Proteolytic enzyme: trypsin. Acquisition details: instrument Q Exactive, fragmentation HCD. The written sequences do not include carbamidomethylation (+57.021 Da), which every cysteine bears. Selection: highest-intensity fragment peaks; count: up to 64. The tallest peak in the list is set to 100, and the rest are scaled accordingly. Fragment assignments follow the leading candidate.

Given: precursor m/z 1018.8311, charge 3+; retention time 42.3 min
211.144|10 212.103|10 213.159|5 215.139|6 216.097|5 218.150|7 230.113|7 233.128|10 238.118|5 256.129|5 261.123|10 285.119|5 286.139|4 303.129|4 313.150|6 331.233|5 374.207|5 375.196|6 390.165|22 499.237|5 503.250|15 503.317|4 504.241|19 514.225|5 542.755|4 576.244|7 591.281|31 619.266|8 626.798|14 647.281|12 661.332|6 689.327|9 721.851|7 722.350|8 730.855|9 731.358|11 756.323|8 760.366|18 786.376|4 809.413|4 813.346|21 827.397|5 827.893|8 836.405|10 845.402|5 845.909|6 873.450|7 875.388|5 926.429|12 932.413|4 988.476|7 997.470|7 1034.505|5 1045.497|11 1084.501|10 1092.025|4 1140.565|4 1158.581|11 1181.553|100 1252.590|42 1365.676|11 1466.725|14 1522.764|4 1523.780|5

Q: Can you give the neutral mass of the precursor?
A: Mass (neutral) 3053.471 Da, computed as (m/z − 1.00728) × 3.

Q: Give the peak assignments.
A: b2 at 211.144 | TQ-18 internal at 212.103 | TI internal at 215.139 | NT internal at 216.097 | TQ internal at 230.113 | PY-28 internal at 233.128 | APS-18 internal at 238.118 | APS internal at 256.129 | PY internal at 261.123 | SNT-18 internal at 285.119 | LDG internal at 286.139 | SNT internal at 303.129 | b3 at 374.207 | y3 at 375.196 | PYE internal at 390.165 | y9^2 at 499.237 | b4 at 503.250 | y4 at 504.241 | y10^2 at 542.755 | PYEW internal at 576.244 | y11^2 at 591.281 | y5 at 619.266 | y12^2 at 626.798 | PYEWA internal at 647.281 | a5 at 661.332 | b5 at 689.327 | y6 at 756.323 | b6 at 760.366 | y7 at 813.346 | b7 at 873.450 | y8 at 926.429 | b8 at 988.476 | y9 at 997.470 | b9 at 1045.497 | y10 at 1084.501 | b10-18 at 1140.565 | b10 at 1158.581 | y11 at 1181.553 | y12 at 1252.590 | y13 at 1365.676 | y14 at 1466.725

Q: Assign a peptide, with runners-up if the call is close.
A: LPYEWALDGISNTQTIAPSALGHDEAER (0.98)